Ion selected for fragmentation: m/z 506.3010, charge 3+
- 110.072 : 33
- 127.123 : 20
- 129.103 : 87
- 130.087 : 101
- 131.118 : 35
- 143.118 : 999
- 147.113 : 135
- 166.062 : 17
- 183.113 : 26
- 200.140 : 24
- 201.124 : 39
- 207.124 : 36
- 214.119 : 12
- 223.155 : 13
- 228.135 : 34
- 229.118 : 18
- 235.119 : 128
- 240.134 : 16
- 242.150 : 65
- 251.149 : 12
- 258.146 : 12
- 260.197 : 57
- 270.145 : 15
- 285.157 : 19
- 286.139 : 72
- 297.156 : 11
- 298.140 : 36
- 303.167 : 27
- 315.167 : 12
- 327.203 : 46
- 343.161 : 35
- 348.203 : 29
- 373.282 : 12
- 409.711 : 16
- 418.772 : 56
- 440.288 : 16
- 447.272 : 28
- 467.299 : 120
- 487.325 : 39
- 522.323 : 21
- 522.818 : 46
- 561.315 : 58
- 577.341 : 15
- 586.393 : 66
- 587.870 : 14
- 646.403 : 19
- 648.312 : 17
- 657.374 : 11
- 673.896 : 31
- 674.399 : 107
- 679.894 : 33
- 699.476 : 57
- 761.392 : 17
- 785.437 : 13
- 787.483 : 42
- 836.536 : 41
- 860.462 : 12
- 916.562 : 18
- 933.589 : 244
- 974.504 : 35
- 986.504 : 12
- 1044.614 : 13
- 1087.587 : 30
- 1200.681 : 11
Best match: [Carbamidomethyl]-IGDLQPHIVNLLK, probability 0.90
Molecular formula: C69H117N19O19
Mass error: +2.5 ppm
Explained intensity: 85%
Bonds covered: 11 of 12
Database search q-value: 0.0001
Measured neutral mass: 1515.881 Da
Order not fixed by the main ion series: L4-Q5
Annotation: 147.113 -> y1, 260.197 -> y2, 373.282 -> y3, 487.325 -> y4, 586.393 -> y5, 699.476 -> y6, 836.536 -> y7, 418.772 -> y7 2+, 933.589 -> y8, 467.299 -> y8 2+, 587.870 -> y10 2+, 673.896 -> y12 2+, 228.135 -> b2, 343.161 -> b3, 409.711 -> b7 2+, 129.103 -> y1-H2O, 130.087 -> y1-NH3, 916.562 -> y8-NH3, 1044.614 -> y9-NH3, 522.818 -> y9-NH3 2+, 143.118 -> a1, 200.140 -> a2, 315.167 -> a3, 201.124 -> int(DL-CO), 207.124 -> int(PH-CO), 214.119 -> int(VN), 223.155 -> int(HI-CO), 229.118 -> int(DL), 235.119 -> int(PH), 242.150 -> int(LQ), 251.149 -> int(HI), 286.139 -> int(GDL), 327.203 -> int(IVN), 348.203 -> int(PHI), 440.288 -> int(IVNL), 447.272 -> int(PHIV), 561.315 -> int(PHIVN), 674.399 -> int(PHIVNL), 110.072 -> immonium H

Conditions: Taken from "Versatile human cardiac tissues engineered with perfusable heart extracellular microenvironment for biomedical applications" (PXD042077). This one is from Sus scrofa domesticus. The sample: material: decellularized heart extracellular matrix hydrogel. Digestion of the proteins employed trypsin. Fragmentation was carried out by HCD, with Q Exactive HF as the instrument.